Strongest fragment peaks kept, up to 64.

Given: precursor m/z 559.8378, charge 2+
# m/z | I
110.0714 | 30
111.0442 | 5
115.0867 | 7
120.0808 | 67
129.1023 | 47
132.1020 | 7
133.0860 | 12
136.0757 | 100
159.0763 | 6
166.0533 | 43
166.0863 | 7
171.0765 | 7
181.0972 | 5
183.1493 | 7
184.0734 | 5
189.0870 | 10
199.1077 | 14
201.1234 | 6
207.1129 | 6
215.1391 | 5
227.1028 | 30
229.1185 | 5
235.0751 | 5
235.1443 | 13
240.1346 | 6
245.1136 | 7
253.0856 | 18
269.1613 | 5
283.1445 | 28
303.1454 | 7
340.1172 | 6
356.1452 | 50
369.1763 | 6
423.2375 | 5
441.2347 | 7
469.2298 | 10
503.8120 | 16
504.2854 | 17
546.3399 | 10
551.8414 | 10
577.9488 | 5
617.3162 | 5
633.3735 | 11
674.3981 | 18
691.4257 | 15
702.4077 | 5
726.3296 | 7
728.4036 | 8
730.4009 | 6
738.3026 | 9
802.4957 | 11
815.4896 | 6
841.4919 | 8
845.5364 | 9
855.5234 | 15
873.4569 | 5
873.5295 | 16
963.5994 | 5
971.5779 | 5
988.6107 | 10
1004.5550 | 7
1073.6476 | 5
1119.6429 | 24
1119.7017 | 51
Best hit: YRILQKANL (very strong, 99%)
PTMs: none
Molecular formula: C51H87N15O13
Monoisotopic mass: 1117.6608 Da
Precursor error: +0.2 ppm
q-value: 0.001
Protein: NGFI-A-binding protein 1 (NAB1, Q13506)
Location: 15-23
Organism: Homo sapiens
Assignments: 132.1020 y1 | 136.0757 imm Y | 229.1185 y2-NH3 | 303.1454 b2-NH3 | 546.3399 b4 | 674.3981 b5 | 802.4957 b6 | 845.5364 a7 | 855.5234 b7-H2O | 873.5295 b7

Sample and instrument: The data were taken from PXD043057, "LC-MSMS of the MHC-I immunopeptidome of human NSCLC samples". This one is from Homo sapiens. Conditions of this sample: material: lung tumor tissue; clinical group: non-small cell lung carcinoma; extract: MHC class I immunoprecipitation (W6/32), eluted peptides. The spectra come from peptides that were not subjected to protease digestion. These spectra were measured on orbitrap.